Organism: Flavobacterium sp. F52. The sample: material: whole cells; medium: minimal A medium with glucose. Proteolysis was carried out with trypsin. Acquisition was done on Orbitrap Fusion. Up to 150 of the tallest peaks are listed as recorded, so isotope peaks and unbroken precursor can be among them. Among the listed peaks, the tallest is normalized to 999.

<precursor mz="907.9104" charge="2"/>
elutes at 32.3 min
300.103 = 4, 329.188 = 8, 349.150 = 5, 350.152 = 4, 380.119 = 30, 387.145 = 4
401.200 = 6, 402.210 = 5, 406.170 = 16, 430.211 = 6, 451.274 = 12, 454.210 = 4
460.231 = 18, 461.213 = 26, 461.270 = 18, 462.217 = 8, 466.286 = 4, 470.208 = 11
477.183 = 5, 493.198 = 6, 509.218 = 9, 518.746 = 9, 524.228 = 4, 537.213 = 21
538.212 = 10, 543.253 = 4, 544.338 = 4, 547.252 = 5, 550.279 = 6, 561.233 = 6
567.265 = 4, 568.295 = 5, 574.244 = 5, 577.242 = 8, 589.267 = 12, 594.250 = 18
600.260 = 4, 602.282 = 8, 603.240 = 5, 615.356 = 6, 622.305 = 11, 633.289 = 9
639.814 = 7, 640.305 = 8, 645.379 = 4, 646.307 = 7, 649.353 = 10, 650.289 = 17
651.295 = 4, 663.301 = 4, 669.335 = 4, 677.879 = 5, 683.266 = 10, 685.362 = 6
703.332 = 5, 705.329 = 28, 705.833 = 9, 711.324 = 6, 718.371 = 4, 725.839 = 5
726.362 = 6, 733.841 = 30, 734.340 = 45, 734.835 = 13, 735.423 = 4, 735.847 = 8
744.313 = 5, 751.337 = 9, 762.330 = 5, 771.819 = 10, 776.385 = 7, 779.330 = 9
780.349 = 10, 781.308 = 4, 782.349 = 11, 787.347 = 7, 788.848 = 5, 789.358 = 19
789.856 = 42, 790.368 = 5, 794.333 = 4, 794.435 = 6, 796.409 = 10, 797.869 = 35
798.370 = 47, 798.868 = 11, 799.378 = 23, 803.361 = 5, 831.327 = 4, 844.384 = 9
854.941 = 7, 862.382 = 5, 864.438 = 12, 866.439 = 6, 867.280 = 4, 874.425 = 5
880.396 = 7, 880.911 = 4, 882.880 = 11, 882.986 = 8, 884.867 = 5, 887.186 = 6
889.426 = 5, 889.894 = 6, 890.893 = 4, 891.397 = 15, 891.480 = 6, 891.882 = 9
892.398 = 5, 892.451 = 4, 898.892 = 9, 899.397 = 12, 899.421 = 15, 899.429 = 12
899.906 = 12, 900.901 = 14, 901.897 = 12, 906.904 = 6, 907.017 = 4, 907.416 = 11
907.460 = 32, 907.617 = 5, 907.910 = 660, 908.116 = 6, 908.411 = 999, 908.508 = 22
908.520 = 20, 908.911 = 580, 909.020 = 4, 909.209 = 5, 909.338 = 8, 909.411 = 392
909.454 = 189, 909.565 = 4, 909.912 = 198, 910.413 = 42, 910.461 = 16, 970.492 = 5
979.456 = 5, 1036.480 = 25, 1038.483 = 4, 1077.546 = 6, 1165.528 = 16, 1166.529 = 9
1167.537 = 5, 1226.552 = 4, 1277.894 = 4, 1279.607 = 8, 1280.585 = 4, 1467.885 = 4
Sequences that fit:
* GYQGMIEGDFKEMGPR [confident, 99%]
Chemical formula: C78H119N21O25S2
Calculated monoisotopic mass: 1813.8127 Da
Bond coverage: 11 of 15
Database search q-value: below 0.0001
Neutral mass: 1813.806 Da
Residues the ladder does not order: G1-Y2, F10-K11, G14-R16
Labelled peaks:
908.41  precursor^2 iso1
907.91  precursor^2
908.91  precursor^2 iso2
798.37  y14^2 iso1
734.34  y13^2 iso1
797.87  y14^2
733.84  y13^2
705.33  y12^2
1036.48  y9
537.21  b5
789.36  y14-17^2
460.23  y4
650.29  b6
406.17  b4
1165.53  y10
734.84  y13^2 iso2
899.91  precursor-17^2 iso1
864.44  y7
899.40  precursor-17^2
589.27  y5
798.87  y14^2 iso2
538.21  b5 iso1
518.75  y9^2
898.89  precursor-18^2
705.83  y12^2 iso1
779.33  b7
1166.53  y10 iso1
509.22  a5
751.34  a7
329.19  y3
639.81  y11^2
430.21  int QGMI
979.46  y8
349.15  b3
1167.54  y10 iso2
1226.55  b11
651.30  b6 iso1